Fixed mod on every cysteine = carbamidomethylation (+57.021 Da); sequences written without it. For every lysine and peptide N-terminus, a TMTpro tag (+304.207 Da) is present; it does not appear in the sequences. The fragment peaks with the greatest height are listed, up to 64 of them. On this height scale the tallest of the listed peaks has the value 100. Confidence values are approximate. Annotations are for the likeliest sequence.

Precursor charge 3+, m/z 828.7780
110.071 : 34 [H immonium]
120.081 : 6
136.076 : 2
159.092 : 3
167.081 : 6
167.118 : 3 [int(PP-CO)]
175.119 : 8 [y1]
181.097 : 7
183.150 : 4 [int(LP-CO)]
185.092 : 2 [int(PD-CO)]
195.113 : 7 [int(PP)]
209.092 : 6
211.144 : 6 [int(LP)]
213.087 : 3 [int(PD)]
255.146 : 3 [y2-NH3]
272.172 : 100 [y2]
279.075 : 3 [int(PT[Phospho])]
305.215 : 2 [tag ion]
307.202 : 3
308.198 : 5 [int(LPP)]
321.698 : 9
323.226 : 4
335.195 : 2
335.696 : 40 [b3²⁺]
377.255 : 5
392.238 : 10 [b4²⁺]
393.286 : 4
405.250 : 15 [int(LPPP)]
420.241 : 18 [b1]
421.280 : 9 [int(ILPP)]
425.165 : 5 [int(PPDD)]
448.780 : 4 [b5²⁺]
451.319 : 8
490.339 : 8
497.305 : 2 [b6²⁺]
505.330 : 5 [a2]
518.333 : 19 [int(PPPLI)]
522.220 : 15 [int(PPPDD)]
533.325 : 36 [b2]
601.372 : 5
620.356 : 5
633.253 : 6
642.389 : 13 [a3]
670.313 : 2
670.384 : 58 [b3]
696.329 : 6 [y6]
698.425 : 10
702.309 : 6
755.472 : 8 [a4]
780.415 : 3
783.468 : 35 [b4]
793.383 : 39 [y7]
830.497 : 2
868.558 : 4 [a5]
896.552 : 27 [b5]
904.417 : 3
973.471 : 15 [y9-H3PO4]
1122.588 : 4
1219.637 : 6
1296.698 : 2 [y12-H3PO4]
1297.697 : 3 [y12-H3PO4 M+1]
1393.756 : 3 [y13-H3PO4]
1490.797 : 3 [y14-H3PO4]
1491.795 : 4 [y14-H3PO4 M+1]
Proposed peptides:
1) DLHILPPPLIPT[Phospho]PPPDDPR	99%
Formula: C106[13C]7H180N25[15N]2O33P | Calculated monoisotopic mass: 2483.3150 Da | Matched intensity: 82% | Bonds covered: 10 of 18 | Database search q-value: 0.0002 | Species: Homo sapiens | Observed mass: 2483.312 Da

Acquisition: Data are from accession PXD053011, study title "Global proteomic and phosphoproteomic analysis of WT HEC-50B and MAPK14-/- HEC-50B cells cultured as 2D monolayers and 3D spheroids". Source species: Homo sapiens. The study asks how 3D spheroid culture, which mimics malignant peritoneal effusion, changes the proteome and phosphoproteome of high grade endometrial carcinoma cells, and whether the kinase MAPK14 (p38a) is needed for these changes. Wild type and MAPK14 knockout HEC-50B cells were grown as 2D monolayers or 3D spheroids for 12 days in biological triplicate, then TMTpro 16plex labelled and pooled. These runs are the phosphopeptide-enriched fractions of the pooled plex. The sample: strain: HEC-50B; material: cells; time: 12 days culture; extract: phosphopeptides (Fe-NTA enrichment); mixed conditions: wild type and MAPK14 knockout, 2D monolayer and 3D spheroid; fraction: 4. Protease: trypsin. Instrument: Orbitrap Exploris 480, HCD.